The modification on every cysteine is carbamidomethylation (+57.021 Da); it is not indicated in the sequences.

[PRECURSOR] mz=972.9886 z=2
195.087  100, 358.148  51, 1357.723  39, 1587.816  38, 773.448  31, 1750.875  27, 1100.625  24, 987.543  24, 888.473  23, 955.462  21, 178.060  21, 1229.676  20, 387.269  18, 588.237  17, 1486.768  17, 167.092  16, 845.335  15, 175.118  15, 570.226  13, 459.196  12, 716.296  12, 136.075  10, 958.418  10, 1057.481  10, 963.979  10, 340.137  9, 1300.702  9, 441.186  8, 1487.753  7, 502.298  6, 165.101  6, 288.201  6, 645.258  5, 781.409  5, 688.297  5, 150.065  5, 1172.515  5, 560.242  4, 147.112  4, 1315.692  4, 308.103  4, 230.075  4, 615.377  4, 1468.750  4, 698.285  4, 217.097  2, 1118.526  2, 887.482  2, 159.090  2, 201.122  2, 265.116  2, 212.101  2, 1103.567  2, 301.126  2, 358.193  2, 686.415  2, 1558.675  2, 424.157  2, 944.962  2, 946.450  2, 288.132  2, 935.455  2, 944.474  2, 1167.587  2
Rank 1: GHYTEGAELVDSALDVIR, very strong, 99%
Molecular formula: C84H133N23O30; Intensity explained: 85%; Bonds covered: 17 of 17; Observed mass: 1943.963 Da
Interpreted peaks:
136.075: Y immonium
167.092: a2+
175.118: y1+
195.087: b2+
265.116: YT internal
288.201: y2+
301.126: HY internal
340.137: b3-H2O+
358.148: b3+
387.269: y3+
441.186: b4-H2O+
459.196: b4+
502.298: y4+
560.242: a5+
570.226: b5-H2O+
588.237: b5+
615.377: y5+
645.258: b6+
686.415: y6+
688.297: a7+
698.285: b7-H2O+
716.296: b7+
773.448: y7+
845.335: b8+
888.473: y8+
944.474: y17++
958.418: b9+
963.979: prec-H2O++
987.543: y9+
1057.481: b10+
1100.625: y10+
1172.515: b11+
1229.676: y11+
1300.702: y12+
1357.723: y13+
1468.750: y14-H2O+
1486.768: y14+
1587.816: y15+
1750.875: y16+

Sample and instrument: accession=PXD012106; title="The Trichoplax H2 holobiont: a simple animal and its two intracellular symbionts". The sample under study is from Trichoplax sp. H2. Conditions of this sample: material: whole animals. Enzyme used for proteolysis: trypsin. Run on Q Exactive, fragmented with HCD.